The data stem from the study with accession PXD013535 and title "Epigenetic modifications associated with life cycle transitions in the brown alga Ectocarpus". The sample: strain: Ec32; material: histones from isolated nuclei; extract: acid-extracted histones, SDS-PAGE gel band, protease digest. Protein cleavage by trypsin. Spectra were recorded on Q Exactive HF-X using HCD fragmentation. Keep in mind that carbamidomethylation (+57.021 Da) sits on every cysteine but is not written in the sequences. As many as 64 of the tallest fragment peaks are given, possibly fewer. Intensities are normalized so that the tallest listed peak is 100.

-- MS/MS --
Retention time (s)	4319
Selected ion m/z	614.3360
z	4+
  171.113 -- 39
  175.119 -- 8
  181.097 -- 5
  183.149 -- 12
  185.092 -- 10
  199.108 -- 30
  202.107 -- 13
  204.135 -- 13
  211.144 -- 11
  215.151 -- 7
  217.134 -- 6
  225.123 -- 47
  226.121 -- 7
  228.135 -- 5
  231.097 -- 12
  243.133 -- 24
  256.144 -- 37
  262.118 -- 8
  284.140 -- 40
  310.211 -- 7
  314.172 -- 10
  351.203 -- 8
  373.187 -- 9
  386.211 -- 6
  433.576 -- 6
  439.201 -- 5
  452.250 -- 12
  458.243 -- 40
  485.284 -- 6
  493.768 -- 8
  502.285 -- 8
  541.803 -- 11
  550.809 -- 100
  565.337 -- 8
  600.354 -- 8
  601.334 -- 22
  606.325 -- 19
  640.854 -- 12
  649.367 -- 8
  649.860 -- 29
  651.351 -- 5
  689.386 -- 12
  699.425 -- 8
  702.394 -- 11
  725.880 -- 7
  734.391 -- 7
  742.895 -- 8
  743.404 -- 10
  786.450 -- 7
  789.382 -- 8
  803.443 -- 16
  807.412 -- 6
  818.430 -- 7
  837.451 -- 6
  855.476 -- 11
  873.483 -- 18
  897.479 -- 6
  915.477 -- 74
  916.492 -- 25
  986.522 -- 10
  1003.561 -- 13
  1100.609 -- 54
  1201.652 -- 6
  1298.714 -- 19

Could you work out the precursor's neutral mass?
Neutral mass: 2453.315 Da; formula: (m/z − 1.00728) × 4.

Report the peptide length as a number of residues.
It contains 22 residues.

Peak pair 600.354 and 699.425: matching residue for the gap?
The distance between the peaks is 99.071, which fits the residue mass of valine (V), 99.068.

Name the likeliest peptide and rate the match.
FNKPIVSSPWPTPSLTHLTFGK
Conf.: 99%

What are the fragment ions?
171.11 internal PT-CO; 181.10 internal PT-H2O; 183.15 internal PI-CO; 185.09 internal SP; 199.11 internal PT; 204.14 y2; 211.14 internal PI; 256.14 internal PW-CO; 262.12 b2; 284.14 internal PW; 310.21 internal PIV; 351.20 y3; 373.19 b3-NH3; 433.58 y12+++; 452.25 y4; 493.77 y9-NH3++; 502.29 y9++; 541.80 y10-H2O++; 550.81 y10++; 565.34 y5; 600.35 b5; 601.33 y11++; 640.85 y12-H2O++; 649.37 internal PSLTHL; 649.86 y12++; 699.43 b6; 702.39 y6; 734.39 y13-NH3++; 742.90 y13++; 786.45 b7; 803.44 y7; 855.48 b8-H2O; 873.48 b8; 986.52 y9-NH3; 1003.56 y9; 1100.61 y10; 1201.65 y11; 1298.71 y12